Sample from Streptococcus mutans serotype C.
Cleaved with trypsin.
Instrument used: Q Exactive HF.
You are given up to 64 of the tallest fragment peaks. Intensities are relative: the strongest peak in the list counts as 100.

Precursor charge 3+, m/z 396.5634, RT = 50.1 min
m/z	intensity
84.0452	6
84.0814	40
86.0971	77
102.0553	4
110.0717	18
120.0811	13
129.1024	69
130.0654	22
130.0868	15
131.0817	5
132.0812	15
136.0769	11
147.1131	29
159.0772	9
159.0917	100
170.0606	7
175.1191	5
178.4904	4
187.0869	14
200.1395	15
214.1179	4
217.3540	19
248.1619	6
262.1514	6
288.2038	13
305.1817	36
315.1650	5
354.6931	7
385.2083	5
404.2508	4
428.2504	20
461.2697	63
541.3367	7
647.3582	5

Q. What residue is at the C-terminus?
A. Lysine, symbol K.

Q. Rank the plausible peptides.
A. AKIDIWGVGTK
Confidence: firm, 99%

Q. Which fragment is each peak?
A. y1 = 147.1131 | y2 = 248.1619 | y3 = 305.1817 | y4 = 404.2508 | y5 = 461.2697 | y6 = 647.3582 | b2 = 200.1395 | b4 = 428.2504 | b5 = 541.3367 | y1-H2O = 129.1024 | y1-NH3 = 130.0868 | GT-CO internal = 131.0817 | GT internal = 159.0772 | GVG internal = 214.1179 | GVGT internal = 315.1650 | Imm-K-NH3 = 84.0814 | Imm-L/I = 86.0971 | Imm-W = 159.0917

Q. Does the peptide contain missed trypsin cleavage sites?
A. Missed sites: 1, after K2.

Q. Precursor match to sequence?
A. With a calculated m/z of 396.5643, the error comes to -2.2 ppm.

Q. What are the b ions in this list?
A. b2, b4 and b5.